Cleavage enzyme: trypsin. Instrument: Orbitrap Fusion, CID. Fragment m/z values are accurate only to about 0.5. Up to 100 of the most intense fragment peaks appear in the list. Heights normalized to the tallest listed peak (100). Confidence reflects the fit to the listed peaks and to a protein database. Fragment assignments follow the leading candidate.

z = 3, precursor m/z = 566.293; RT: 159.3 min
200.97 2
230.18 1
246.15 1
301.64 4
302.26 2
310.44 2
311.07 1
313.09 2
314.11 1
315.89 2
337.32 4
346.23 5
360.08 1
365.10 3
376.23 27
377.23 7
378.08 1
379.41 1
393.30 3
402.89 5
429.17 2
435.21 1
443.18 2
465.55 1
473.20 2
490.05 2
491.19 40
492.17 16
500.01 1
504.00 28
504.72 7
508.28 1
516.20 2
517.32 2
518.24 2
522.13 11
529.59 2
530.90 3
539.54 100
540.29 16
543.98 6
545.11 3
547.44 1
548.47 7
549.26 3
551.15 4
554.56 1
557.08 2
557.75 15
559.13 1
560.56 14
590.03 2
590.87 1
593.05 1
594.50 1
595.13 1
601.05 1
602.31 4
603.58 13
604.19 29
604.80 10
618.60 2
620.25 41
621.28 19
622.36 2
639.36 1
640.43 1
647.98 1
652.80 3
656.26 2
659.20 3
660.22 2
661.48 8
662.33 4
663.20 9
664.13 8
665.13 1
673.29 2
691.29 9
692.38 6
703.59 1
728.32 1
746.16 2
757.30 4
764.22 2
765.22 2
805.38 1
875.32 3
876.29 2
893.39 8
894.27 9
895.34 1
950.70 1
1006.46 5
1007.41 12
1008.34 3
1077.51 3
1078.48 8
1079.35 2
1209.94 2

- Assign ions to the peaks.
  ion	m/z
y1	376.23
y2	491.19
y3	620.25
y4	691.29
y4++	346.23
b4	516.20
b5	663.20
b6	764.22
b7	893.39
b8	1006.46
b8++	504.00
b9	1077.51
b9++	539.54
b10++	604.19
b11++	661.48
y3-H2O	602.31
y4-H2O	673.29
b7-H2O	875.32
p-H2O+++	560.56
y1 isotope	377.23
y2 isotope	492.17
y3 isotope	621.28
b7-H2O isotope	876.29

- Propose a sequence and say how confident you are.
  {"C[Carbamidomethyl]LELFTELAEDK[TMT6plex]": 0.99}

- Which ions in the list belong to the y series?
  y1, y2, y3 and y4.

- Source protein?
  Heat shock protein HSP 90-alpha (HSP90AA1, P07900), residues 420 to 431.

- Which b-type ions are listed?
  b4, b5, b6, b7, b8, b9, b10 and b11.

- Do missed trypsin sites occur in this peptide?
  It has none.